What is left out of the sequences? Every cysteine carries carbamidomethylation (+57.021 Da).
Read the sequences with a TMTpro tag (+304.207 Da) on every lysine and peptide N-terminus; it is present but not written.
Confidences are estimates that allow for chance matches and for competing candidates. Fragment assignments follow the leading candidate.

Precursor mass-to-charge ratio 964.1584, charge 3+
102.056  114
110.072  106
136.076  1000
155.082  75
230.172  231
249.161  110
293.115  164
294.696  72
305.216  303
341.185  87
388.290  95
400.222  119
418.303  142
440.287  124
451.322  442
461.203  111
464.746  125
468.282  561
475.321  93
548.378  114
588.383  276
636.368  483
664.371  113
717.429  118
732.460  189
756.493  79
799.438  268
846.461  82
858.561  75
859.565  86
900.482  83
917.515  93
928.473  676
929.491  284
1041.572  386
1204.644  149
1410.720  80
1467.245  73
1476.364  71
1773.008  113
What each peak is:
y1: 451.322
y2: 588.383
y2²⁺: 294.696
y3: 717.429
y4: 846.461
y5: 917.515
y10: 1410.720
b1: 468.282
b3: 636.368
b4: 799.438
b5: 928.473
b6: 1041.572
b7: 1204.644
y5-NH3: 900.482
a1: 440.287
internal YE: 293.115
internal PAYE: 461.203
immonium E: 102.056
immonium H: 110.072
immonium Y: 136.076
tag ion: 305.216
ID: YPAYELYLYGEGSYAEEHK
Est. probability: 99%
Could also be: none close
PTMs: only the fixed ones | Elemental formula: C123[13C]14H194N24[15N]4O40 | Precursor error: +6.1 ppm | Protein match: GPI inositol-deacylase (Pgap1, Q3UUQ7) | Location: 61-79 | Measured neutral mass: 2889.453 Da | Order not shown by the fragments: P2-A3, L8-Y9, G10-Y14

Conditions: The sample was prepared from Mus musculus. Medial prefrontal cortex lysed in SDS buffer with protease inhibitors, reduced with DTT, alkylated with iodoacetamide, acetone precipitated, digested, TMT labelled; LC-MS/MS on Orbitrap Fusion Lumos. Sample conditions: material: medial prefrontal cortex. Proteolysis: trypsin. Acquired on Orbitrap Fusion Lumos.